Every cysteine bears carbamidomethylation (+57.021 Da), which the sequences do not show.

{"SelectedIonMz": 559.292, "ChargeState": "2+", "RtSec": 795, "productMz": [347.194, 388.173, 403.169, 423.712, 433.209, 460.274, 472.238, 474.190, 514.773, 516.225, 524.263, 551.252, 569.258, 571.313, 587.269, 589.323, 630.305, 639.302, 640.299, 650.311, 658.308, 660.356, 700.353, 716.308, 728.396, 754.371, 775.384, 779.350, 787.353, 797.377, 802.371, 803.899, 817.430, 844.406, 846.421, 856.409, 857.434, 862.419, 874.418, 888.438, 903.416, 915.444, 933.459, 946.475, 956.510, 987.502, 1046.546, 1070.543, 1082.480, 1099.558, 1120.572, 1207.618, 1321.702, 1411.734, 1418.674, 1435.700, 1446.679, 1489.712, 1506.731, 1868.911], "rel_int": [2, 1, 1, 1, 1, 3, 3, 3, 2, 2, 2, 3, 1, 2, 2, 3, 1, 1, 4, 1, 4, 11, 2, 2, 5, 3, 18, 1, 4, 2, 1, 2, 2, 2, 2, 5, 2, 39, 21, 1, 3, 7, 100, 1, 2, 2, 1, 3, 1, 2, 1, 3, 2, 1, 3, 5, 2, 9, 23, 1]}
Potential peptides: {"AIASDAELAEK": "99%"}
Mods: none
Chemical formula: C47H80N12O19
Monoisotopic mass: 1116.5663 Da
Bonds covered: 8 of 10
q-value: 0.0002
Precursor neutral mass: 1116.569 Da
Peak identities: y3 +AEK at 347.194 | y4 +L at 460.274 | y5 +E at 589.323 | y6 +A at 660.356 | y7 +D at 775.384 | y8 +S at 862.419 | y9 +A at 933.459 | y10 +I at 1046.546 | b7 at 658.308 | y5-H2O at 571.313 | y8-H2O at 844.406 | y9-H2O at 915.444 | y10-H2O(2+) at 514.773 | b7-H2O at 640.299

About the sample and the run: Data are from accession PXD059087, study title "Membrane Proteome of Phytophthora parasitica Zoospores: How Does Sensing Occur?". The biological material was derived from Phytophthora nicotianae. The digestion used trypsin. For these measurements the instrument was timsTOF Pro.